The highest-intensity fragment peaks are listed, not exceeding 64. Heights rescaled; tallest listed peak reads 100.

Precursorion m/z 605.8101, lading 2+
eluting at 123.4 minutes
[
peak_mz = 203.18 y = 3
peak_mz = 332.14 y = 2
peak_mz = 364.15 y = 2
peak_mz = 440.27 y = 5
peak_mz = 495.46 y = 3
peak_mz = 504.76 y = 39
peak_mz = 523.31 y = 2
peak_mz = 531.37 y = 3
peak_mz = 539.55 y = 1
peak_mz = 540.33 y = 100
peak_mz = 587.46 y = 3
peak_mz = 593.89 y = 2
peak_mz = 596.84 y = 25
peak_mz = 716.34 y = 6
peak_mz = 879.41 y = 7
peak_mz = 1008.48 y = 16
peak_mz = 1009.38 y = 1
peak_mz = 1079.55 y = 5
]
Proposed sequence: [+229.1629]-QTQEYEAL [firm]
Mods: a TMT 6/10/11-plex tag on the N-terminus
Matched intensity: 30%
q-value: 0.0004
Protein: Keratin, type I cytoskeletal 18 (Krt18, Q5BJY9)
Protein positions: 352-359
Protein's organism: Rattus norvegicus
Precursor neutral mass: 1209.606 Da
Order taken from the database: Q1-Q3
Peak identities: y2 203.18; y3 332.14; b3 587.46; precursor-18^2 596.84; b4 716.34; b5 879.41; b6 1008.48; b6 13C 1009.38; b7 1079.55

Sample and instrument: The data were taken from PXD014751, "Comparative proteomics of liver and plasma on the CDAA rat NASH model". The specimen is from Rattus norvegicus. Digested with trypsin. Instrument: Orbitrap Fusion Lumos; fragmentation: CID. Fragment tolerance: 0.5 m/z.